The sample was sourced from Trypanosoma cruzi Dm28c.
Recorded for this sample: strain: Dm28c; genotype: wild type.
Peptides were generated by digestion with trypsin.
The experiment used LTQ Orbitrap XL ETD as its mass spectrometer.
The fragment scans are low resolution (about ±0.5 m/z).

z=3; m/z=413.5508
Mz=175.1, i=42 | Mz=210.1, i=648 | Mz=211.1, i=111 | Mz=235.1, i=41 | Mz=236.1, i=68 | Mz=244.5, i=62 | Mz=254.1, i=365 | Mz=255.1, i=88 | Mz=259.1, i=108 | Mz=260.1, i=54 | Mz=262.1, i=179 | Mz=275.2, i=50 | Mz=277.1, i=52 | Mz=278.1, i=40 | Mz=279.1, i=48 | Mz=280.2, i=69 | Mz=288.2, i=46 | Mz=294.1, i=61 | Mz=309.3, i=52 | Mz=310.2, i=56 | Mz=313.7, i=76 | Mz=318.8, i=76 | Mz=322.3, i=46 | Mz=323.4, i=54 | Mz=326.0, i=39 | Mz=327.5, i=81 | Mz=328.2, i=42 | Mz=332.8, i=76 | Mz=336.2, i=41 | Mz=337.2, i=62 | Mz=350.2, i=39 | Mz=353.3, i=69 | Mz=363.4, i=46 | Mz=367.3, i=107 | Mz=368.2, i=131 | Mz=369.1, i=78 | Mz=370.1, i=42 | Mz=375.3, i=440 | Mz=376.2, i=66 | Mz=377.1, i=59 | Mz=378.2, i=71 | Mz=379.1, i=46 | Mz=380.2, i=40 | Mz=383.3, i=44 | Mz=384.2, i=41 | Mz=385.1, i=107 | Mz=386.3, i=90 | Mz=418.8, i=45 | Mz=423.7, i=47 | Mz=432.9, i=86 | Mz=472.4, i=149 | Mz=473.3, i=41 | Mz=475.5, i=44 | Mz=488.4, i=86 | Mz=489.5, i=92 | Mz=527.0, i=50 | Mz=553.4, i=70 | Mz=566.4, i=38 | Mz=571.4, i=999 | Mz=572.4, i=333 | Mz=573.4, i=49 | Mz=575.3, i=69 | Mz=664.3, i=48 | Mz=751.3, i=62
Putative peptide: ADKDFSSLLSR [very strong]
Chemical formula: C53H87N15O19; Monoisotopic mass: 1237.6303 Da; Intensity explained: 17%; Bonds covered: 5 of 10; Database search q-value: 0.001; From protein: Hydroxymethylglutaryl-coenzyme A synthase N-terminal domain-containing protein (TCDM_09531, V5B9Q1); Residues: 354-364; Species: Trypanosoma cruzi; Observed mass: 1237.631 Da; Order taken from the database: A1-S6
Peak labels: y3 at 375.3 | y2 at 262.1 | b7-H2O++ at 367.3 | b9++ at 489.5 | y4 at 488.4 | b8++ at 432.9 | b7 at 751.3 | b6 at 664.3 | y1 at 175.1